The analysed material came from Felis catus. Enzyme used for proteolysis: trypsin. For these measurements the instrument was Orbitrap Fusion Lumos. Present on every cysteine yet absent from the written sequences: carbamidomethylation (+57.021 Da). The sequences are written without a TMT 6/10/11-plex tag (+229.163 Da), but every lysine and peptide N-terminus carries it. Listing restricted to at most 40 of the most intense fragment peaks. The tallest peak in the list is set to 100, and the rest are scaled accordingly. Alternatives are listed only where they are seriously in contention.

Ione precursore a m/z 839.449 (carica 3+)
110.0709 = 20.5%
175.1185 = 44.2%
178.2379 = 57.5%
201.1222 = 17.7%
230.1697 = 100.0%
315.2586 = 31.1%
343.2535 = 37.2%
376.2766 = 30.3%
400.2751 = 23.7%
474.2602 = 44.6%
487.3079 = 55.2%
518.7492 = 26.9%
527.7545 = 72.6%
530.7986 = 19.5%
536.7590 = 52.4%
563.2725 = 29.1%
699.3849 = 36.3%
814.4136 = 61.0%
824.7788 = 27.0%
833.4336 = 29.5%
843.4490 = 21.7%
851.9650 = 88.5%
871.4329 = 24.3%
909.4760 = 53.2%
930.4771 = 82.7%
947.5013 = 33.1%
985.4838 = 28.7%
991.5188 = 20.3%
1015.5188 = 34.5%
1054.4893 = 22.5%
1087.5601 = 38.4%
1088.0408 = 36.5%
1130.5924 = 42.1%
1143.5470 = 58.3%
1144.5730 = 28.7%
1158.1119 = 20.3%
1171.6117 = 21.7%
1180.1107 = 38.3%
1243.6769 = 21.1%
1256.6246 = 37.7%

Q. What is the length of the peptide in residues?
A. It has 22 residues.

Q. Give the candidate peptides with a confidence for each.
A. LGSPDDGNSALLSLPGYRPTTR
Conf.: near certain, 99%

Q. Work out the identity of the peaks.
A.
230.1697 whole tag
851.9650 y16^2
930.4771 y8-NH3
814.4136 b6
1143.5470 b10
487.3079 b3
909.4760 y17^2
175.1185 y1
1130.5924 y10-NH3
1256.6246 b11
343.2535 b1
699.3849 b5
1015.5188 y19^2
947.5013 y8
315.2586 a1
985.4838 b8
871.4329 b7
400.2751 b2
1054.4893 b9-H2O
1171.6117 b21^2
843.4490 y16-NH3^2
1243.6769 y11-NH3
530.7986 y9^2
201.1222 internal LS